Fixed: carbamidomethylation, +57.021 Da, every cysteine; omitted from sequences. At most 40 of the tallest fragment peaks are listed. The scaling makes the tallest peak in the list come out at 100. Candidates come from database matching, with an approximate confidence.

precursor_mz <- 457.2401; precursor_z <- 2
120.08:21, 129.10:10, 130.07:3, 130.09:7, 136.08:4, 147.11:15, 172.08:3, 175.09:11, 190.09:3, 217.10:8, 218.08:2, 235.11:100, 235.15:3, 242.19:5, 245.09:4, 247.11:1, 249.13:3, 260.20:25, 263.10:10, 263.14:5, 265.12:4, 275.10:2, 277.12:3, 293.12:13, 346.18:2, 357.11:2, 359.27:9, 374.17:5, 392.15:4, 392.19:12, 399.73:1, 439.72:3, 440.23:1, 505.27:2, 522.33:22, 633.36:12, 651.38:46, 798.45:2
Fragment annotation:
- 120.08: immonium F
- 129.10: y_1-H2O
- 130.09: y_1-NH3
- 136.08: immonium Y
- 147.11: y_1
- 235.11: a_2
- 235.15: int YV-CO
- 242.19: y_2-H2O
- 245.09: b_2-H2O
- 249.13: int FQ(+0.98)-CO
- 260.20: y_2
- 263.10: b_2
- 263.14: int YV
- 265.12: int Q(+0.98)Y-CO
- 277.12: int FQ(+0.98)
- 293.12: int Q(+0.98)Y
- 359.27: y_3
- 392.15: b_3
- 399.73: y_6++
- 505.27: int Q(+0.98)YVL
- 522.33: y_4
- 651.38: y_5
- 798.45: y_6
Best match: DFQ(+0.98)YVLK [99%]
Mods: deamidation on Q3; Mass error: +7.0 ppm

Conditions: Derived from Homo sapiens. Proteins were cut into peptides with trypsin. The fragments were produced by HCD.